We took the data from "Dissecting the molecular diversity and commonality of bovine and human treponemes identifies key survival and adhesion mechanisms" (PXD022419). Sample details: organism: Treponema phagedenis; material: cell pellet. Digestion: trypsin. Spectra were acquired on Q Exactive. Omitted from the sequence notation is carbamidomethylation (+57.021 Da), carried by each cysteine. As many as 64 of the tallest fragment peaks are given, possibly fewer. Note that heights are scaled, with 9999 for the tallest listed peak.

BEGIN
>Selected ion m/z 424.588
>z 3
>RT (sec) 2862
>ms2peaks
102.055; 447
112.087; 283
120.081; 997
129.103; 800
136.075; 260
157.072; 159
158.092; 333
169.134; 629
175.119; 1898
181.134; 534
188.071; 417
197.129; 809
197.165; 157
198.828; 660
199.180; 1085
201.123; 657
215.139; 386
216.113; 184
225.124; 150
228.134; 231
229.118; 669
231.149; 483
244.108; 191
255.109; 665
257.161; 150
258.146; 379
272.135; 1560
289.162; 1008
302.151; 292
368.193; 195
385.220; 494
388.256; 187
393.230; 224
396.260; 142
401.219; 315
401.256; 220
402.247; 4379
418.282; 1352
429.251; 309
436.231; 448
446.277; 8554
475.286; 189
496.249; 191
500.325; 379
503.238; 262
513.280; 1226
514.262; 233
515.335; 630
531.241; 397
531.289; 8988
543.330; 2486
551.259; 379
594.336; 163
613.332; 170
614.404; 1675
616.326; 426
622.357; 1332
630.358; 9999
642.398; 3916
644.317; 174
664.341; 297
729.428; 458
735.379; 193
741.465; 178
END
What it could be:
1) KLGFPVVEINR: 0.99
Calculated mass: 1270.7398 Da | Explained intensity: 82% | Cleavages seen: 7 of 10 | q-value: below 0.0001 | Order not shown by the fragments: K1-F4
Peak identities: 175.119 [y1+], 289.162 [y2+], 402.247 [y3+], 531.289 [y4+], 630.358 [y5+], 729.428 [y6+], 446.277 [b4+], 543.330 [b5+], 642.398 [b6+], 741.465 [b7+], 158.092 [y1-NH3+], 272.135 [y2-NH3+], 385.220 [y3-NH3+], 513.280 [y4-H2O+], 514.262 [y4-NH3+], 613.332 [y5-NH3+], 429.251 [b4-NH3+], 418.282 [a4+], 515.335 [a5+], 614.404 [a6+], 169.134 [int. PV-CO], 197.129 [int. PV], 201.123 [int. VE-CO], 228.134 [int. IN], 229.118 [int. VE], 302.151 [int. GFP], 401.219 [int. GFPV], 102.055 [immonium E], 112.087 [immonium R-NH3], 120.081 [immonium F]